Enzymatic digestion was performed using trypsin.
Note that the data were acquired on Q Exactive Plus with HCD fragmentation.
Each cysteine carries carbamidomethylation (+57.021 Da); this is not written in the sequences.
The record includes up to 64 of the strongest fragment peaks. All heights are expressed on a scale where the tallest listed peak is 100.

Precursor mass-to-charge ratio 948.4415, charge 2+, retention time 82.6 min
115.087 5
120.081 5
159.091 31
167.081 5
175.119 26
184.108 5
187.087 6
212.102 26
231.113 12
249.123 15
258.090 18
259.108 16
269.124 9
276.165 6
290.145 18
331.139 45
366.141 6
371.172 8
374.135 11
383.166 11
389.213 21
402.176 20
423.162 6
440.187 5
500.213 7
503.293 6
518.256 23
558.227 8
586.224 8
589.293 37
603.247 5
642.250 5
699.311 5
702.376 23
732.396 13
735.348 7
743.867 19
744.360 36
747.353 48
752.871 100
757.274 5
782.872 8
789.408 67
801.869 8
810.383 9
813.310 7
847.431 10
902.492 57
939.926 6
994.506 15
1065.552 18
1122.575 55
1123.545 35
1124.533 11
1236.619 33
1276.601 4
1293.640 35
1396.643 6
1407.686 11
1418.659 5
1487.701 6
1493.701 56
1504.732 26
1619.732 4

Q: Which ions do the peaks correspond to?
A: y(1) +R 175.119, y(2) +D 290.145, y(3) +V 389.213, y(4) +E 518.256, y(5) +A 589.293, y(6) +L 702.376, y(7) +S 789.408, y(8) +L 902.492, y(9) +Y 1065.552, y(10) +G 1122.575, y(11) +N 1236.619, y(12) +G 1293.640, y(13) +N 1407.686, y(14) +P 1504.732, y(14)^2+ 752.871, y(15)^2+ +D 810.383, y(14)-NH3 1487.701, y(14)-H2O^2+ 743.867, y(14)-NH3^2+ 744.360, y(15)-NH3^2+ 801.869, b(2)-H2O 259.108, b(3)-H2O 374.135, b(6)-H2O 642.250, b(7)-NH3 757.274, b(8)-H2O 813.310, a(2) 249.123, precursor-NH3^2+ 939.926, int PN-CO 184.108, int PN 212.102, int PNG 269.124, int PNGN 383.166, int PNGNG 440.187, int PNGNGY 603.247, imm. F 120.081

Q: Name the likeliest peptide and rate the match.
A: EFDPNGNGYLSLAEVDR [0.99]
Probable co-eluting peptide: SGWAPCIEFDTQGAVTR, charge 2, m/z 947.94; its peaks: y(2) 276.165, b(3) 331.139, b(4) 402.176, y(5) 503.293, y(7) 732.396, y(12) 1396.643, y(13) 1493.701